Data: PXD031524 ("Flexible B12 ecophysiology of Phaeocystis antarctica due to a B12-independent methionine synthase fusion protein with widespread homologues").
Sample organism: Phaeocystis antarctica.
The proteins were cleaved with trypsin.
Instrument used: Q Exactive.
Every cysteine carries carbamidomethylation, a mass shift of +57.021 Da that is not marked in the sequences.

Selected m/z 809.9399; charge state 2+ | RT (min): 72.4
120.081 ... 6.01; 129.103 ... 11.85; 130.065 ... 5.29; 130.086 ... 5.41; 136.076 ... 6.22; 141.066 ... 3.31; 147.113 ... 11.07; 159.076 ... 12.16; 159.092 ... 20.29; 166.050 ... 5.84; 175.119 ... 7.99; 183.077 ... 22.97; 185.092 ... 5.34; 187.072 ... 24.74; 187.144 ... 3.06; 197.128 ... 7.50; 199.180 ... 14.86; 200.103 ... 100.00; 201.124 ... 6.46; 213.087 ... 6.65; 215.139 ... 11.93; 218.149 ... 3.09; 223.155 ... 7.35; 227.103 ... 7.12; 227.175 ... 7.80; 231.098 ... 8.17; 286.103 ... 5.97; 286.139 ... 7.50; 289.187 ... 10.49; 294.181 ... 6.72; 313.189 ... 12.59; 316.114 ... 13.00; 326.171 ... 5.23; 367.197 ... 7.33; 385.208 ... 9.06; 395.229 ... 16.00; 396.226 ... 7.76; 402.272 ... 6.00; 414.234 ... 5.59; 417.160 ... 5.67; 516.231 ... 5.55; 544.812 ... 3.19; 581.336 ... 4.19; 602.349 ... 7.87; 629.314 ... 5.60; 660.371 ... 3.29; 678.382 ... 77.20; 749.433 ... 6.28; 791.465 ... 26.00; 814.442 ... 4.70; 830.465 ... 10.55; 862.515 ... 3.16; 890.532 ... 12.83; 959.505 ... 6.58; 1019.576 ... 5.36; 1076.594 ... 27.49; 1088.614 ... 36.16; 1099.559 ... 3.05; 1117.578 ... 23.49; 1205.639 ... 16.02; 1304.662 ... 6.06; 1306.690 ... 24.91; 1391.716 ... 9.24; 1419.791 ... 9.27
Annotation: imm F 120.081 | y1-H2O 129.103 | y1-NH3 130.086 | y1 147.113 | b2-NH3 183.077 | internal-PS 185.092 | internal-IT-CO 187.144 | internal-IT-H2O 197.128 | b2 200.103 | internal-VT 201.124 | internal-TE-H2O 213.087 | internal-IT 215.139 | internal-TE 231.098 | internal-GEV 286.139 | y2 294.181 | b3 313.189 | internal-PSVT 385.208 | y3 395.229 | b4-H2O 396.226 | b4 414.234 | internal-TEGE 417.160 | y5 581.336 | y6-H2O 660.371 | y6 678.382 | y7 791.465 | y8 890.532 | y9 1019.576 | y10 1076.594 | y11 1205.639 | y12 1306.690 | y13 1419.791
Candidate: AQITEGEVLPSVTFK
Chance of being right: 99%
Modifications: none
Molecular formula: C73H119N17O24
Matched intensity: 61%
Protein's organism: Phaeocystis antarctica
Measured neutral mass: 1617.865 Da
Likely also present: GEEWGTEDIAEIAAK (2+, m/z 809.89): b2 187.072 | y2 218.149 | y3 289.187 | b3 316.114 | y4 402.272 | y6 602.349 | y8 830.465 | y9 959.505 | y11 1117.578